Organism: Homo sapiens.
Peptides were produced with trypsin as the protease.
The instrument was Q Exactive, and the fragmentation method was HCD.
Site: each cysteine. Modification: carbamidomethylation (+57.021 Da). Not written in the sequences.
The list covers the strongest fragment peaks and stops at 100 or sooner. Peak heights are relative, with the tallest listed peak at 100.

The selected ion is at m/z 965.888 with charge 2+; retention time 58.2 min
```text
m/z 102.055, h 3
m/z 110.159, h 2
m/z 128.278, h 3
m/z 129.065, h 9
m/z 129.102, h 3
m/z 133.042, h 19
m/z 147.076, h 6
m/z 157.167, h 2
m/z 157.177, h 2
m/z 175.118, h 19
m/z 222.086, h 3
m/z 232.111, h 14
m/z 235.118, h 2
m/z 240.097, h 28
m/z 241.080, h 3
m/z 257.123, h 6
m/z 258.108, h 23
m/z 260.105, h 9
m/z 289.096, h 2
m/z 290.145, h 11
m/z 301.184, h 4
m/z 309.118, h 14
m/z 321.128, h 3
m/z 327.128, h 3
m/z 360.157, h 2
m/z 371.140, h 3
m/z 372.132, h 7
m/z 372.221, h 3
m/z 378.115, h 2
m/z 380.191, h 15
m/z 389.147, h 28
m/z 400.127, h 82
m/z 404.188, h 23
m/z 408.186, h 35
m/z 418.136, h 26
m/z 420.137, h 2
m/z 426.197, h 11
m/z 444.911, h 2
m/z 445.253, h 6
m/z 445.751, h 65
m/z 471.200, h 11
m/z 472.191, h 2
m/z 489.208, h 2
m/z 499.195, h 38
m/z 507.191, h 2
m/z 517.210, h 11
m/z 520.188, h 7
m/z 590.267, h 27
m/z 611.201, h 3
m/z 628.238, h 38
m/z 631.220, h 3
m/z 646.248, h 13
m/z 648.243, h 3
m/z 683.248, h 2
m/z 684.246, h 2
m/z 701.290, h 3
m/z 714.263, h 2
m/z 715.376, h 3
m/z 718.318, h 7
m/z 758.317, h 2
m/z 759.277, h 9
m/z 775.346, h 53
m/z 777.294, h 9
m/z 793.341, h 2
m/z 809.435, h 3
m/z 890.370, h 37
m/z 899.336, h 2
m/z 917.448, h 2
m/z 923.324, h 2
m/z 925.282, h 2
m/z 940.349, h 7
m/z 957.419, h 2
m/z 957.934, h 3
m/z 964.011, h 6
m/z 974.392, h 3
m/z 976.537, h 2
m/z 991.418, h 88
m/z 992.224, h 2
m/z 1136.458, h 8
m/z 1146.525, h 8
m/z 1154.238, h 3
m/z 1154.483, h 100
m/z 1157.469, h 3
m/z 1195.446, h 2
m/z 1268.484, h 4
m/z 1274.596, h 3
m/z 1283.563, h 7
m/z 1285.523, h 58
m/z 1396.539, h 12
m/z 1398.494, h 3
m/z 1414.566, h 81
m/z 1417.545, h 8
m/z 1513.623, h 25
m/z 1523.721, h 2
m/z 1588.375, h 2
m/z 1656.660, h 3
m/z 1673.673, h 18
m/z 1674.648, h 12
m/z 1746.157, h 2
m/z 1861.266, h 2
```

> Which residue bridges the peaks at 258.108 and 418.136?
The distance between the peaks is 160.028, which fits the residue mass of cysteine (C) with carbamidomethylation, 160.031.

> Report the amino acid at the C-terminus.
The residue is arginine (R).

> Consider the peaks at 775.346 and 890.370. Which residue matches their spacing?
The residue mass of aspartate (D) is 115.027, which matches the gap of 115.024.

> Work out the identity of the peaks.
ion	m/z
y1 +R	175.118
y2 +D	290.145
y3 +N	404.188
y4 +W	590.267
y5 +Q	718.318
y6 +G	775.346
y7 +D	890.370
y8 +T	991.418
y9 +Y	1154.483
y10 +M	1285.523
y11 +E	1414.566
y12 +V	1513.623
y13 +C	1673.673
b2 +EQ	258.108
b3 +C	418.136
b4 +V	517.210
b5 +E	646.248
b6 +M	777.294
b7 +Y	940.349
y6-NH3	758.317
y8-NH3	974.392
b2-H2O	240.097
b2-NH3	241.080
b3-H2O	400.127
b4-H2O	499.195
b5-H2O	628.238
b6-H2O	759.277
b7-NH3	923.324
b10-H2O	1195.446
a1	102.055
a4	489.208
CV-CO internal	232.111
CV internal	260.105
QC internal	289.096
VEM internal	360.157
CVE-H2O internal	371.140
CVE internal	389.147
CVEM internal	520.188
C(cam) immonium	133.042

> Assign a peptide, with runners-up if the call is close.
EQCVEMYTDGQWNDR, 99%

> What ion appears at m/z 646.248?
m/z 646.248 = b5; the first 5 residues (EQCVE), charge 1+.